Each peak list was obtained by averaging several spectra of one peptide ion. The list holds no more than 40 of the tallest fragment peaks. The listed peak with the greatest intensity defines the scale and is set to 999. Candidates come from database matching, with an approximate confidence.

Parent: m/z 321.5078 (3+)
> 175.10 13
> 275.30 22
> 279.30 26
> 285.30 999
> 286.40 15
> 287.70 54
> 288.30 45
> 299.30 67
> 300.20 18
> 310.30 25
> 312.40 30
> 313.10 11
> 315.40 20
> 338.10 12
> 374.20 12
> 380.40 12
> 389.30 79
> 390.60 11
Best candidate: GKVEC(cam)TLR, 99%
Intensity explained: 76%; Backbone bonds with an ion: 4 of 7; From protein: Endoribonuclease YicC (yicC, P23839); Residues: 60-67; Species: Escherichia coli; Order taken from the database: G1-V3, L7-R8
Peak labels: 288.30 [y2 +LR], 275.30 [y4 2+ +C(cam)T], 285.30 [b3 +GKV], 287.70 [b5 2+ +EC(cam)]

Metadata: The sample was sourced from Escherichia coli. Fragmented by CID. Fragments were measured at unit resolution, so match them within 0.5 m/z.